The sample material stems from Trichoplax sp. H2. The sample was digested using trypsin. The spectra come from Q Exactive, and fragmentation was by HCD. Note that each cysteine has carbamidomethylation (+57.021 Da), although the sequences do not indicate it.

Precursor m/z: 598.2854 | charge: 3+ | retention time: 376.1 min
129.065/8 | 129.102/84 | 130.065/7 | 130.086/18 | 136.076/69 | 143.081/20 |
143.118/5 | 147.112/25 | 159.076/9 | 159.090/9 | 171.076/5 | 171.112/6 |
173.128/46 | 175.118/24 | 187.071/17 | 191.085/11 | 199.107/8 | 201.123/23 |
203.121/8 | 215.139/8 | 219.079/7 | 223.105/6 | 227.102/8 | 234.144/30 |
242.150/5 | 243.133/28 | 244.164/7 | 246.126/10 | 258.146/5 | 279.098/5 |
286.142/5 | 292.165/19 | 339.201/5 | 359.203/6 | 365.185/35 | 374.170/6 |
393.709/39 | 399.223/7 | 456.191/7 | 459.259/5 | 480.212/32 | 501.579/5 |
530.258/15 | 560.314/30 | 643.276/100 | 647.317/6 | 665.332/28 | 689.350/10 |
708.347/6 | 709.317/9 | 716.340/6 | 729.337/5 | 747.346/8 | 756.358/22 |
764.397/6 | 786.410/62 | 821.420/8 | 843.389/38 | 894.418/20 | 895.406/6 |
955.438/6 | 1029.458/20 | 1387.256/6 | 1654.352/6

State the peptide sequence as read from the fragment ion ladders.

The precursor ion at m/z 598.2854 carries charge 3+, so its neutral mass is 1791.834 Da.

y series, C-terminal end first, starting from the mass of water plus a proton (19.018):
y1 147.112: +128.094 = K
y2 234.144: +87.032 = S
y3 365.185: +131.041 = M
y4 480.212: +115.027 = D
y5 643.276: +163.064 = Y
y6 756.358: +113.082 = L/I
y7 843.389: +87.031 = S
y? 1029.458: +186.069 = tentatively W, or A + D, or E + G, order unknown
Gap from the last y ion to MH+: 763.38 = a gap, left open

b ladder from the N-terminus, baseline proton = 1.007:
b2 292.165: +291.158 = tentatively K + Y, order unknown
b? 665.332: +373.167 = a gap, left open
b? 764.397: +99.065 = V
b? 821.420: +57.023 = G

Given the precursor mass, the b ion at 821.420 and the y ion at 843.389 break bonds that are 129.04 apart: E

Sequence with mass gaps: [gap 291.158][gap 373.167]VGESLYDMSK. L is written for L/I.

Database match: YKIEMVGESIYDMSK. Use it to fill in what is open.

- YK: calculated 291.158, observed 291.158
- IEM: calculated 373.167, observed 373.167
Calculated mass 1791.842 Da; observed 1791.834 Da.

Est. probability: 0.99
Identified fragments: [(147.112, "y1"), (234.144, "y2"), (365.185, "y3"), (480.212, "y4"), (643.276, "y5"), (756.358, "y6"), (843.389, "y7"), (1029.458, "y9"), (292.165, "b2"), (665.332, "b5"), (764.397, "b6"), (821.420, "b7"), (129.102, "y1-H2O"), (130.086, "y1-NH3"), (647.317, "b5-H2O"), (159.076, "int GE-CO"), (173.128, "int SI-CO"), (187.071, "int GE"), (191.085, "int MS-CO"), (201.123, "int SI"), (215.139, "int IE-CO"), (219.079, "int MS"), (243.133, "int IE"), (279.098, "int YD"), (136.076, "Y immonium")]